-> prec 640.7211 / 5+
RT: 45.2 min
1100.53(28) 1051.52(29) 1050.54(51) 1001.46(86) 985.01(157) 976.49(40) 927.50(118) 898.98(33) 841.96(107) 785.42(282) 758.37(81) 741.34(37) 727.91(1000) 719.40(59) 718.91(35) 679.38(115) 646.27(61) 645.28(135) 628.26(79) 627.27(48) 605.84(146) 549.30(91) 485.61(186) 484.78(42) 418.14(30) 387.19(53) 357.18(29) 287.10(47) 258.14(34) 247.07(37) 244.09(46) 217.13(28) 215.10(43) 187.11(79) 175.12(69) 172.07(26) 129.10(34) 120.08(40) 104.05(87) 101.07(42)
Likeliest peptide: TGVESGNIQDVMDGNLDPFIEAMLRGHKR - confident
PTMs: none | Calculated monoisotopic mass: 3198.5550 Da | Error: +4.4 ppm | Intensity explained: 95% | Bonds covered: 17 of 28 | Organism: Akkermansia muciniphila | Measured neutral mass: 3198.569 Da | Residues the ladder does not order: T1-V3, S5-N7, Q9-D10, A22-K28
Peak labels:
101.07: immonium Q
104.05: immonium M
120.08: immonium F
172.07: int GN
175.12: y_1
187.11: int DV-CO
215.10: int DV
244.09: int QD
247.07: int MD
258.14: b_3
287.10: int DGN
357.18: int IQD
387.19: b_4
418.14: int MDGN
484.78: y_8^2+
485.61: y_12^3+
549.30: y_9^2+
605.84: y_10^2+
627.27: b_7-H2O
628.26: b_7-NH3
645.28: b_7
679.38: y_11^2+
719.40: y_12-NH3^2+
727.91: y_12^2+
741.34: b_8-NH3
758.37: b_8
785.42: y_13^2+
841.96: y_14^2+
898.98: y_15^2+
927.50: y_16^2+
976.49: y_17-NH3^2+
985.01: y_17^2+
1001.46: b_10
1050.54: y_18^2+
1100.53: b_11

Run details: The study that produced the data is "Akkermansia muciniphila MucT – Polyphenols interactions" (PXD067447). The specimen is from Akkermansia muciniphila ATCC BAA-835. Sample conditions: strain: MucT (ATCC BAA-835); material: cells; medium: basal medium; treatment: vehicle control; time: 21 h. Protease for the digest: trypsin. Tandem mass spectra were obtained on Orbitrap Exploris 480 by means of HCD fragmentation.